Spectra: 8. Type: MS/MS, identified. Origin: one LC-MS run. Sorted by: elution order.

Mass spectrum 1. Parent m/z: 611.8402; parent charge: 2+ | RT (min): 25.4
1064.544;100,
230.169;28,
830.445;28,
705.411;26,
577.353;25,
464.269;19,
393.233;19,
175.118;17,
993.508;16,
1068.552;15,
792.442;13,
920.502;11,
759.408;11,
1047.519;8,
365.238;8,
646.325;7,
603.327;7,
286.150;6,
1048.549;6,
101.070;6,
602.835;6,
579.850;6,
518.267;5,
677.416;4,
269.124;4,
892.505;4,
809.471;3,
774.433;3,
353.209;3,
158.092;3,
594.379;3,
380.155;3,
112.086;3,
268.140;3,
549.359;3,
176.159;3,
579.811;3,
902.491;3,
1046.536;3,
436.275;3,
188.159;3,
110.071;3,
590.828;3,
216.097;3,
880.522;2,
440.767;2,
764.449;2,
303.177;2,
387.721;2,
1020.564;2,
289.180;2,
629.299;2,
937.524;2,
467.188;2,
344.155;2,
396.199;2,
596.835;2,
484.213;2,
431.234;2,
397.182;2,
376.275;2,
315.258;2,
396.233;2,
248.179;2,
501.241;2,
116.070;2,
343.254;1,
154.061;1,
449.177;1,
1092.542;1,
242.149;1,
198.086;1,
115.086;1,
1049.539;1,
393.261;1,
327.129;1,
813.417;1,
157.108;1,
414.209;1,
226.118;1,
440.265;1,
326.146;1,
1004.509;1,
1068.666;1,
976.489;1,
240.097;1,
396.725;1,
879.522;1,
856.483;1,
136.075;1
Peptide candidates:
- (tmt)-YALQSQQR, probability 0.99
Peaks accounted for: y1 +R (175.118) | y2 +Q (303.177) | y3 +Q (431.234) | y4 +S (518.267) | y5 +Q (646.325) | y6 +L (759.408) | y7 +A (830.445) | b1 +(tmt)-Y (393.233) | b2 +A (464.269) | b3 +L (577.353) | b4 +Q (705.411) | b5 +S (792.442) | b6 +Q (920.502) | y1-H2O (157.108) | y1-NH3 (158.092) | y2-NH3 (286.150) | y3-NH3 (414.209) | y4-NH3 (501.241) | y5-NH3 (629.299) | y7-NH3 (813.417) | b5-H2O (774.433) | b6-H2O (902.491) | a1 (365.238) | a2 (436.275) | a3 (549.359) | a4 (677.416) | a5 (764.449) | a6 (892.505) | parent-H2O^2 (602.835) | parent-NH3^2 (603.327) | int(QS-H2O) (198.086) | int(QS) (216.097) | int(LQ) (242.149) | int(QSQ-H2O) (326.146) | int(QSQ) (344.155) | Imm-Q (101.070) | Imm-R-NH3 (112.086) | Imm-Y (136.075) | intact tag (230.169)

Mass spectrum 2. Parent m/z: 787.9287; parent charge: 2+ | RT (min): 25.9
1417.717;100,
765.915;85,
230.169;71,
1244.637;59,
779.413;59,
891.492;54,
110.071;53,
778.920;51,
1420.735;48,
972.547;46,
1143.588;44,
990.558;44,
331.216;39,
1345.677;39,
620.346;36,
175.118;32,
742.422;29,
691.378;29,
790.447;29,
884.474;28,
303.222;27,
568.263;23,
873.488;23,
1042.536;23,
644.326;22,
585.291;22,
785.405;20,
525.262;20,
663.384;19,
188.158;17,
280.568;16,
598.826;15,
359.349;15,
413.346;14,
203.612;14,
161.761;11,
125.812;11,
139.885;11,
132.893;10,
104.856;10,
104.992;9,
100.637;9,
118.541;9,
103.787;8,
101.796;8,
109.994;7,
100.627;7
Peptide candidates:
- (tmt)-TTTSAVTVHC(cam)LR, probability 0.99
Peaks accounted for: y1 +R (175.118) | y4 +HC(cam)L (585.291) | y6 +TV (785.405) | y7 +V (884.474) | y9 +SA (1042.536) | y10 +T (1143.588) | y11 +T (1244.637) | b1 +(tmt)-T (331.216) | b4 +TTS (620.346) | b5 +A (691.378) | b6 +V (790.447) | b7 +T (891.492) | b8 +V (990.558) | b10^2 +HC(cam) (644.326) | y4-NH3 (568.263) | b7-H2O (873.488) | b8-H2O (972.547) | a1 (303.222) | a5 (663.384) | parent-H2O^2 (778.920) | parent-NH3^2 (779.413) | Imm-H (110.071) | intact tag (230.169)

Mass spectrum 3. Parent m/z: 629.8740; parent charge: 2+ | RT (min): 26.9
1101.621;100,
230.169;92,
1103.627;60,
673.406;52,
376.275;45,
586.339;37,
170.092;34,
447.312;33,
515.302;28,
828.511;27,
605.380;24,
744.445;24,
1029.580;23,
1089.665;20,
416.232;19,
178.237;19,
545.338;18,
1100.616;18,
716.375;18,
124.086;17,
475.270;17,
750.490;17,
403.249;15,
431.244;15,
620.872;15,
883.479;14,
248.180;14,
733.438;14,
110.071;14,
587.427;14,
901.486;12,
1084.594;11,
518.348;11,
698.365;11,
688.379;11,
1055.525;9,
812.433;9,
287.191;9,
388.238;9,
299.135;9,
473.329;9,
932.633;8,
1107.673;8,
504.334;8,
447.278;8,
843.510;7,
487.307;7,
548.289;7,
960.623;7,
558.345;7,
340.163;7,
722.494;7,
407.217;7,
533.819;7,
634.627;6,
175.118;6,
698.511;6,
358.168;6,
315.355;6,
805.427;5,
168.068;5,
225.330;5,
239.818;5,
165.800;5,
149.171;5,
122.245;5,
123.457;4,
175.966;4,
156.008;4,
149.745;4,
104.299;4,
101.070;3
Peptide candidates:
- (tmt)-GEVAPEAK(tmt), probability 0.99
Peaks accounted for: y1 +K(tmt) (376.275) | y2 +A (447.312) | y4 +PE (673.406) | y5 +A (744.445) | y6 +V (843.510) | b1 +(tmt)-G (287.191) | b2 +E (416.232) | b3 +V (515.302) | b4 +A (586.339) | b6 +PE (812.433) | y3-H2O (558.345) | a2 (388.238) | a3 (487.307) | parent-H2O^2 (620.872) | intact tag (230.169)

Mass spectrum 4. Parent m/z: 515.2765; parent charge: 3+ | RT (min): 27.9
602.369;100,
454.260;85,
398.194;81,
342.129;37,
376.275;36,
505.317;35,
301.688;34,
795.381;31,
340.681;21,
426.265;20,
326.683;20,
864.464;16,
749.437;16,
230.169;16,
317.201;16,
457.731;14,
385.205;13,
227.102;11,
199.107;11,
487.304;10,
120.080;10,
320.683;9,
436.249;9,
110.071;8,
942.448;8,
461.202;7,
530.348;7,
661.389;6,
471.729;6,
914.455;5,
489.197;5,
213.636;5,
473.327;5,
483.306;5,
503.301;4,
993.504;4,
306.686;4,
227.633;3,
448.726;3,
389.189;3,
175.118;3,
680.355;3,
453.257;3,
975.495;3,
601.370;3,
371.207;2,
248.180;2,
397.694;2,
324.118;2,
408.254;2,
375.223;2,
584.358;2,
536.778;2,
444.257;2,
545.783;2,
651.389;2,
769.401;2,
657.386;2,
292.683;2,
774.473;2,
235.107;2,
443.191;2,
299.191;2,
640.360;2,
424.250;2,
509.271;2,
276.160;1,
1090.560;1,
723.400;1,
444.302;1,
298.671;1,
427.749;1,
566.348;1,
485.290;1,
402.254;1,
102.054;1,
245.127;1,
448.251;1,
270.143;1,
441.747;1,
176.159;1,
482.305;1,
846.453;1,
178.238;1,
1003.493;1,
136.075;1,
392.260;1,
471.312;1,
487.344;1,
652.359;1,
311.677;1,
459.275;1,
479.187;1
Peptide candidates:
- (tmt)-SHPEDFPEK(tmt), probability 0.99
Peaks accounted for: y1 +K(tmt) (376.275) | y2 +E (505.317) | y3 +P (602.369) | y3^2 (301.688) | y4 +F (749.437) | y4^2 (375.223) | y5 +D (864.464) | y6 +E (993.504) | y7 +P (1090.560) | y7^2 (545.783) | b1 +(tmt)-S (317.201) | b2 +H (454.260) | b2^2 (227.633) | b3^2 +P (276.160) | b4 +E (680.355) | b4^2 (340.681) | b5 +D (795.381) | b5^2 (398.194) | b6 +F (942.448) | b6^2 (471.729) | y2-H2O (487.304) | y3-H2O (584.358) | y3-H2O^2 (292.683) | y5-H2O (846.453) | y6-H2O (975.495) | y7-H2O^2 (536.778) | b2-H2O (436.249) | b5-H2O^2 (389.189) | a2 (426.265) | a4 (652.359) | a6 (914.455) | parent-H2O^3 (509.271) | int(PE-CO) (199.107) | int(PE) (227.102) | int(FP) (245.127) | int(PED-H2O) (324.118) | int(PED) (342.129) | int(HPED) (479.187) | int(PEDF) (489.197) | Imm-E (102.054) | Imm-H (110.071) | Imm-F (120.080) | intact tag (230.169)

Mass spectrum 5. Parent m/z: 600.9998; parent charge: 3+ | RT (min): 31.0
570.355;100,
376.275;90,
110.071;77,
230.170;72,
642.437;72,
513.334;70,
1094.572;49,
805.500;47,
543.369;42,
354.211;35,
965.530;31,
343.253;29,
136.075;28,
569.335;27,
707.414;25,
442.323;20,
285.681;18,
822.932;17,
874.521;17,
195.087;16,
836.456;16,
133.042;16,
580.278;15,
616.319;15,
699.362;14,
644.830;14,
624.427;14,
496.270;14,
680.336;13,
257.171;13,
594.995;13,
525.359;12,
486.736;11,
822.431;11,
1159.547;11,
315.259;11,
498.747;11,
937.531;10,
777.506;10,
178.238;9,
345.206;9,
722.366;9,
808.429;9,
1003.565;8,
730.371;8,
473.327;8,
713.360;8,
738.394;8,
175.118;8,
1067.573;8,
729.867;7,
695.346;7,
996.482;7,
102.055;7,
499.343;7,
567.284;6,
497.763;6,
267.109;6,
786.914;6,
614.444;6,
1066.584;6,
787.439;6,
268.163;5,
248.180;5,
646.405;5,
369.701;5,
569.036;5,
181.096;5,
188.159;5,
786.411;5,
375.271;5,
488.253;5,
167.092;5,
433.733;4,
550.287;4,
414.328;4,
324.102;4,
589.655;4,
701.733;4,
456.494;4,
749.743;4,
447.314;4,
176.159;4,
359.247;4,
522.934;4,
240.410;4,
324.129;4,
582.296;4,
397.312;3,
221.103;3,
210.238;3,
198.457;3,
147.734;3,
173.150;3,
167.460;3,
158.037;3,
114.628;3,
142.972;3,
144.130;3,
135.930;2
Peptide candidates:
- (tmt)-LVTVYC(cam)EHGHK(tmt), probability 0.99
Peaks accounted for: y1 +K(tmt) (376.275) | y2 +H (513.334) | y2^2 (257.171) | y3 +G (570.355) | y3^2 (285.681) | y4 +H (707.414) | y4^2 (354.211) | y5 +E (836.456) | y6 +C(cam) (996.482) | y6^2 (498.747) | y7 +Y (1159.547) | y7^2 (580.278) | y9^2 +TV (680.336) | y10^2 +V (729.867) | b1 +(tmt)-L (343.253) | b2 +V (442.323) | b3 +T (543.369) | b4 +V (642.437) | b5 +Y (805.500) | b6 +C(cam) (965.530) | b7 +E (1094.572) | b8^2 +H (616.319) | b9^2 +G (644.830) | b10^2 +H (713.360) | y1-NH3 (359.247) | b3-H2O (525.359) | b4-H2O (624.427) | a1 (315.259) | a2 (414.328) | a4 (614.444) | a5 (777.506) | a6 (937.531) | a7 (1066.584) | parent-H2O^3 (594.995) | int(HG-CO) (167.092) | int(HG) (195.087) | int(EH) (267.109) | int(YC(cam)) (324.102) | int(EHG) (324.129) | Imm-E (102.055) | Imm-H (110.071) | Imm-C(cam) (133.042) | Imm-Y (136.075) | intact tag (230.170) | y10^2 iso1 (730.371)
Probably co-isolated: (tmt)-EHIEQQIQTYQR [z=3] - y1 (175.118) | b2 (496.270) | y4 (567.284) | y5 (695.346) | b4 (738.394) | y6 (808.429)

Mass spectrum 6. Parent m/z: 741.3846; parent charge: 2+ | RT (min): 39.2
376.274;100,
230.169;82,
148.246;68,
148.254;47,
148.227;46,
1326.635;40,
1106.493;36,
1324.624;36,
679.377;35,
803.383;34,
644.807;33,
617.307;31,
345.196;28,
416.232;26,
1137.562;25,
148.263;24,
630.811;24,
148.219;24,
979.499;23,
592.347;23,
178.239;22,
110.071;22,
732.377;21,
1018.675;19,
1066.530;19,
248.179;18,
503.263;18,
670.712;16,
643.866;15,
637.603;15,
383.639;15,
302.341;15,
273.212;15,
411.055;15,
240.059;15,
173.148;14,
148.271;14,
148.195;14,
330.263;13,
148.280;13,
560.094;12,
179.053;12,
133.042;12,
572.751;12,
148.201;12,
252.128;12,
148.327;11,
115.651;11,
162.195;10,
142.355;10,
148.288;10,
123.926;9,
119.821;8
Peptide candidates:
- (tmt)-DASNWSTDK(tmt), probability 0.99
Peaks accounted for: y1 +K(tmt) (376.274) | y3 +TD (592.347) | y4 +S (679.377) | y6 +NW (979.499) | y7 +S (1066.530) | y8 +A (1137.562) | b1 +(tmt)-D (345.196) | b2 +A (416.232) | b3 +S (503.263) | b4 +N (617.307) | b5 +W (803.383) | b8 +STD (1106.493) | parent-H2O^2 (732.377) | intact tag (230.169)

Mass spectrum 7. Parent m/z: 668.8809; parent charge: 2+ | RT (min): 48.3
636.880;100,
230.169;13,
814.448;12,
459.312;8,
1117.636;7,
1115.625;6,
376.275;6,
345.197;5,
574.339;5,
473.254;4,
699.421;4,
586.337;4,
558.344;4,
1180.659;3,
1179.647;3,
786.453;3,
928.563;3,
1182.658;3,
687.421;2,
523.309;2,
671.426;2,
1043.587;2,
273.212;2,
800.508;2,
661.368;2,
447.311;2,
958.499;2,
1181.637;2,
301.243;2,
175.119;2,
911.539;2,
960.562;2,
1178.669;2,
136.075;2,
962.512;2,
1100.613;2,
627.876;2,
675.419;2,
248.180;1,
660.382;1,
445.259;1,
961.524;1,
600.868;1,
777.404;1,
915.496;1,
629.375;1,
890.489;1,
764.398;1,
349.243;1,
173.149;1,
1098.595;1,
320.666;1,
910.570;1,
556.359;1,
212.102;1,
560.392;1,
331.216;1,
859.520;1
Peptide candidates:
- (tmt)-DQLIDM(ox)K(tmt), probability 0.98
Peaks accounted for: y1 +K(tmt) (376.275) | y2 +M(ox) (523.309) | b1 +(tmt)-D (345.197) | b2 +Q (473.254) | b3 +L (586.337) | b4 +I (699.421) | b5 +D (814.448) | y2-CH4SO (459.312) | y3-CH4SO (574.339) | y4-CH4SO (687.421) | y5-CH4SO (800.508) | y6-CH4SO (928.563) | a2 (445.259) | a3 (558.344) | a4 (671.426) | a5 (786.453) | parent-CH4SO^2 (636.880) | intact tag (230.169)
Probably co-isolated: (tmt)-FTGNQIAK(tmt) [z=2] - y2 (447.311) | y3 (560.392) | b5 (777.404) | y6 (859.520) | b6 (890.489) | y7 (960.562) | b7 (961.524)

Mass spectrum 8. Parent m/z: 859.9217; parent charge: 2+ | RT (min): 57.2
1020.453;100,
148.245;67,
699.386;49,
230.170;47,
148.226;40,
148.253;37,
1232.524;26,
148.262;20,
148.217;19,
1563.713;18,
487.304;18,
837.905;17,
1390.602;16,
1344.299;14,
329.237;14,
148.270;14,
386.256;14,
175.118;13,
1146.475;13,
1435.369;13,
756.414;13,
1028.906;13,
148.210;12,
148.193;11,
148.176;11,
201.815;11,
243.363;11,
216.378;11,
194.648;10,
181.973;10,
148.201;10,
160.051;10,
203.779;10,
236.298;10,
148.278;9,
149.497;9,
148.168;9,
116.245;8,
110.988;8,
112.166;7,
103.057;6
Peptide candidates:
- (tmt)-VGTPDGPC(cam)PTGFER, probability 0.90
Peaks accounted for: y1 +R (175.118) | y9 (1020.453) | y11 +PD (1232.524) | y13 +GT (1390.602) | b1 +(tmt)-V (329.237) | b2 +G (386.256) | b3 +T (487.304) | b5 +PD (699.386) | b6 +G (756.414) | intact tag (230.170)

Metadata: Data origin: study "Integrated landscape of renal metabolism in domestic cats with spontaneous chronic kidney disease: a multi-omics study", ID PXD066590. The material is from Felis catus. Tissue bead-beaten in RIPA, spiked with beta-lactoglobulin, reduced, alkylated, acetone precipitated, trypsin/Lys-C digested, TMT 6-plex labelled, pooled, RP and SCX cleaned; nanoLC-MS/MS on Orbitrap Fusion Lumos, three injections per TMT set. Sample conditions: material: kidney cortex. Protein cleavage by trypsin. Source instrument: Orbitrap Fusion Lumos.